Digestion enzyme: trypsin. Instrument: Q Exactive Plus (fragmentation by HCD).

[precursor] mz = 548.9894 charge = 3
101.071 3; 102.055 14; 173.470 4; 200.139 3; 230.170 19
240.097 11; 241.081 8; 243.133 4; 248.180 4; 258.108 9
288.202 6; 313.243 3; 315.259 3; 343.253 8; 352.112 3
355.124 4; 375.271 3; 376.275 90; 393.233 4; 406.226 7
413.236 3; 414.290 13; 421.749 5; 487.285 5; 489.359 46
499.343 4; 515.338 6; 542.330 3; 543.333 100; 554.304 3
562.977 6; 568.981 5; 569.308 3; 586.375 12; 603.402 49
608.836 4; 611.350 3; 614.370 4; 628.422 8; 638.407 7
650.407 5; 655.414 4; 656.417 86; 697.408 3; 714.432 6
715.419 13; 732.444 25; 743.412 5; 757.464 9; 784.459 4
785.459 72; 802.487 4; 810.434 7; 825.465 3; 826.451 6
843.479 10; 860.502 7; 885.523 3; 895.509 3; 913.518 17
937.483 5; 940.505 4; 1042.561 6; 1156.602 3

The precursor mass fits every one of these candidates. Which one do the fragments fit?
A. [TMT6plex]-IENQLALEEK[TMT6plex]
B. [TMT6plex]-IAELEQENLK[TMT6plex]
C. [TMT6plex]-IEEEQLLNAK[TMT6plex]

Which one? B, [TMT6plex]-IAELEQENLK[TMT6plex]. Matched b and y ions per candidate: 2 for A, 13 for B and 2 for C.

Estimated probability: 0.99
Peaks accounted for: 376.275 (y1) | 489.359 (y2) | 603.402 (y3) | 732.444 (y4) | 860.502 (y5) | 343.253 (b1) | 414.290 (b2) | 543.333 (b3) | 656.417 (b4) | 785.459 (b5) | 913.518 (b6) | 1042.561 (b7) | 1156.602 (b8) | 586.375 (y3-NH3) | 714.432 (y4-H2O) | 715.419 (y4-NH3) | 843.479 (y5-NH3) | 421.749 (y5-H2O^2) | 638.407 (b4-H2O) | 895.509 (b6-H2O) | 315.259 (a1) | 515.338 (a3) | 628.422 (a4) | 757.464 (a5) | 885.523 (a6) | 240.097 (EQ-H2O internal) | 243.133 (EL internal) | 258.108 (EQ internal) | 101.071 (immonium Q) | 102.055 (immonium E) | 230.170 (tag ion)